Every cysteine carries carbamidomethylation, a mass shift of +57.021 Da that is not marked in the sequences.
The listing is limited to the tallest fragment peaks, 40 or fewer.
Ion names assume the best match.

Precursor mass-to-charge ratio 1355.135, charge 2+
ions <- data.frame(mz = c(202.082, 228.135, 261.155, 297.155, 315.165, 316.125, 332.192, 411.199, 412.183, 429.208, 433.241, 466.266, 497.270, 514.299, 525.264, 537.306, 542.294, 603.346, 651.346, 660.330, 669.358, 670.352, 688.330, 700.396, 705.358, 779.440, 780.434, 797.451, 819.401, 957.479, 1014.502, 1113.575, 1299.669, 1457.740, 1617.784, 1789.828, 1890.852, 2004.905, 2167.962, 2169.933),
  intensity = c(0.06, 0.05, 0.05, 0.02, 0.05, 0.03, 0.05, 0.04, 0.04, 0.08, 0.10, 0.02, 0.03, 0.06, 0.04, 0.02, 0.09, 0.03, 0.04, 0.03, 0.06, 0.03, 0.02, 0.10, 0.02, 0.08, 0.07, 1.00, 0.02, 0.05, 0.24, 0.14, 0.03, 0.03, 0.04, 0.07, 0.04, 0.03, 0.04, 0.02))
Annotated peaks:
261.155,y2 +NK
332.192,y3 +A
433.241,y4 +T
603.346,y6 +GL
700.396,y7 +P
797.451,y8 +P
957.479,y9 +C
1014.502,y10 +G
1113.575,y11 +V
1299.669,y13 +SV
1457.740,y15 +TG
1617.784,y16 +C
1789.828,y18 +GD
1890.852,y19 +T
2004.905,y20 +N
2167.962,y21 +Y
228.135,b2 +LN
315.165,b3 +S
429.208,b4 +N
542.294,b5 +I
705.358,b6 +Y
819.401,b7 +N
779.440,y8-18
780.434,y8-17
297.155,b3-18
411.199,b4-18
412.183,b4-17
525.264,b5-17
688.330,b6-17
514.299,a5
202.082,int(NS)
316.125,int(NSN)
466.266,int(PPGLT)
537.306,int(PPGLTA)
First choice: LNSNIYNTGDCTGSVVGCPPGLTANK
Probability: 99%
Modified residues: only the fixed ones | Formula: C112H181N33O41S2 | Calculated monoisotopic mass: 2708.2534 Da | Measured neutral mass: 2708.255 Da | Residues whose order the peaks leave open: L1-N2, G9-D10, T12-G13, S14-V15, G21-L22, N25-K26

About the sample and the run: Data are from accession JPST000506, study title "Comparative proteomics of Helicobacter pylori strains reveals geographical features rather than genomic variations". Experimental condition: organism: Helicobacter pylori. Proteolysis was carried out with trypsin.